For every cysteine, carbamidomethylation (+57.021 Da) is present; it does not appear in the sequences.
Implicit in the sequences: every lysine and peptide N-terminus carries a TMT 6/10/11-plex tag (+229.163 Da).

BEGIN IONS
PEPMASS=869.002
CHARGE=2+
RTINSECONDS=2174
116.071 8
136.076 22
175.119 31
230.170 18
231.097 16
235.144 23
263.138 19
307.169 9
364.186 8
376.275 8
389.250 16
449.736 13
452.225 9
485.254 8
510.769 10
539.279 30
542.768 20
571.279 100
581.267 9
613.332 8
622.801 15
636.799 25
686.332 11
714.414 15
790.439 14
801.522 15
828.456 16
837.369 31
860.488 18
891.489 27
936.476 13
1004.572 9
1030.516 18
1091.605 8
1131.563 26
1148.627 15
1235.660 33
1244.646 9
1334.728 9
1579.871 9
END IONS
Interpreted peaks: y1 +R = 175.119, y3 +YN = 452.225, y4 +E = 581.267, y7 +ILE = 936.476, b3 +VKD = 801.522, p-NH3²⁺ = 860.488, imm Y = 136.076, intact tag = 230.170
Top hit: VKDILEEYNR
Certainty: probable
PTMs: only the fixed ones; Monoisotopic mass: 1735.9874 Da; Share of listed intensity explained: 19%; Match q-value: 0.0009; Measured neutral mass: 1735.989 Da; Residues whose order the peaks leave open: V1-D3, I4-E6, Y8-N9

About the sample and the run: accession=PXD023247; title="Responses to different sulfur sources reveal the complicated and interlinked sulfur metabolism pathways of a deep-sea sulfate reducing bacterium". Species: Oceanidesulfovibrio marinus. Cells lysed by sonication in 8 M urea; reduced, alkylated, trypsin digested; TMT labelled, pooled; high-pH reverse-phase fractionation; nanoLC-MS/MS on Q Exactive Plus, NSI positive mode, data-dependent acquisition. Sample conditions: run type: fraction series; strain: CS1; material: cells. Digested with trypsin. Recorded with HCD fragmentation (instrument: Q Exactive Plus).